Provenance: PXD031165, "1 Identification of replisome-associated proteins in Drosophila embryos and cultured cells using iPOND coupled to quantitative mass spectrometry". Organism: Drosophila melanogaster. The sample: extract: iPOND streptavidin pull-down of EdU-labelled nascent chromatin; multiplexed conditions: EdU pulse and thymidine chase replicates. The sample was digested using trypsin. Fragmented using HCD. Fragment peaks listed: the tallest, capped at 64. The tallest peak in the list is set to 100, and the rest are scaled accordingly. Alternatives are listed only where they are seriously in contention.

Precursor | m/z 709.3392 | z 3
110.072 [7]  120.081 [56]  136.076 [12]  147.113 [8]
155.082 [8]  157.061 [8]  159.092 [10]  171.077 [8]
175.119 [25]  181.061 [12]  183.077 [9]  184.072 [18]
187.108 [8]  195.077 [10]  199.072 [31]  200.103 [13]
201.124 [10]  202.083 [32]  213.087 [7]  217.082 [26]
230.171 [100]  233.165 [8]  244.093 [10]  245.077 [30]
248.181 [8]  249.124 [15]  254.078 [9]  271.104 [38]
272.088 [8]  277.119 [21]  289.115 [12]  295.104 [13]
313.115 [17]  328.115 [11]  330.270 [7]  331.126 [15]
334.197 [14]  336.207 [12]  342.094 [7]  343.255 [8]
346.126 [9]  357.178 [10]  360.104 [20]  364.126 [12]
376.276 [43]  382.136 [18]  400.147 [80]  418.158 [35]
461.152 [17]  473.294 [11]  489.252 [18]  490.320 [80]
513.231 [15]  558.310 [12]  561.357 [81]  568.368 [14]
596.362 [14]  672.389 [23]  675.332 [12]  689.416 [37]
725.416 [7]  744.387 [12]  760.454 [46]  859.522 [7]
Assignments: 376.276 is y1 +K[TMT6plex], 490.320 is y2 +N, 561.357 is y3 +A, 689.416 is y4 +Q, 760.454 is y5 +A, 859.522 is y6 +V, 217.082 is b2 +[Acetyl]-SS, 331.126 is b3 +N, 418.158 is b4 +S, 473.294 is y2-NH3, 672.389 is y4-NH3, 199.072 is b2-H2O, 313.115 is b3-H2O, 400.147 is b4-H2O, 513.231 is b5-H2O, 184.072 is internal-SN-H2O, 200.103 is internal-AQ, 201.124 is internal-SL, 202.083 is internal-SN, 245.077 is internal-DE, 249.124 is internal-FE-CO, 271.104 is internal-SNS-H2O, 277.119 is internal-FE, 289.115 is internal-SNS, 328.115 is internal-ETD-H2O, 342.094 is internal-DED-H2O, 346.126 is internal-ETD, 360.104 is internal-DED, 461.152 is internal-TDED, 120.081 is Imm-F, 230.171 is cleaved tag
Leading candidate: [Acetyl]-SSNSLFETDEDVAQANK[TMT6plex] [0.99]
Molecular formula: C86[13C]4H141N22[15N]O36
Calculated monoisotopic mass: 2125.0014 Da
Precursor error: -2.7 ppm
Intensity explained: 73%
Bond coverage: 9 of 16
Observed mass: 2124.996 Da